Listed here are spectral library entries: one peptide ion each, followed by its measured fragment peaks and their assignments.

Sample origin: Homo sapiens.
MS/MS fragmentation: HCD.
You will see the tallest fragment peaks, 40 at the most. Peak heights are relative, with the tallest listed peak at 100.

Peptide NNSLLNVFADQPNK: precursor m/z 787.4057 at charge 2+
819.40   100 <y7>; 298.11   98 <b3-H2O>; 200.14   82 <int. LN-CO>; 358.21   73 <y3>; 1032.53   69
469.24   59 <y4-NH3>; 228.14   57 <int. LN>; 229.09   57 <b2>; 391.20   56; 212.07   48 <b2-NH3>
672.33   40 <y6>; 136.08   40; 801.45   39; 1084.57   38; 653.33   37
281.09   35; 129.10   35 <y1-H2O>; 1145.60   35 <y10>; 486.27   35 <y4>; 372.23   35
411.20   34 <b4-H2O>; 601.30   33 <y5>; 316.13   19 <b3>; 817.41   18; 1031.55   18
752.40   17; 261.16   16 <y2>; 195.04   15; 341.18   15 <y3-NH3>; 468.26   15 <y4-H2O>
235.15   15; 229.16   15; 572.33   14; 282.07   14; 155.12   14
384.19   13; 311.17   13; 918.46   13; 263.14   13; 143.12   12
Posterior probability: 0.99

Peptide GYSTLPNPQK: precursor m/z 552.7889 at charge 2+
583.32   100 <y5>; 454.97   98; 193.10   71 <a2>; 372.22   58 <y3>; 136.08   53 <imm. Y>
244.13   37; 884.48   36 <y8>; 496.99   36; 479.97   35; 490.96   29
696.40   27 <y6>; 284.01   19; 221.09   19 <b2>; 330.95   17; 465.96   17
797.45   14 <y7>; 492.95   14; 446.86   14; 507.98   14; 226.12   14 <int. PQ>
513.28   12; 256.00   8; 509.99   8; 521.00   8; 129.10   8 <y1-H2O>
173.09   7; 464.97   7; 428.85   7; 497.98   6; 432.93   6
455.97   6; 232.06   6; 201.09   6; 480.97   6; 332.95   6
391.16   6 <b4-H2O>; 211.14   5 <int. LP>; 213.99   5; 626.28   5; 478.97   5
Posterior probability: 0.99

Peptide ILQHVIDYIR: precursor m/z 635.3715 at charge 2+
679.38   100 <y5>; 915.50   91 <y7>; 778.44   82 <y6>; 513.78   48 <y8-NH3 2+>; 458.26   41 <y7 2+>
199.18   25 <a2>; 513.28   23 <y8-H2O 2+>; 451.27   20 <y3>; 566.30   19 <y4>; 175.12   19 <y1>
227.18   18 <b2>; 249.10   17; 1026.53   16 <y8-NH3>; 1020.78   15; 110.07   13 <imm. H>
355.23   13 <b3>; 591.36   13 <b5>; 522.29   12 <y8 2+>; 753.72   12; 524.87   12
133.09   10; 266.17   10; 284.01   10; 215.78   9; 147.05   7
119.05   7; 136.79   7; 119.32   6
Posterior probability: 0.99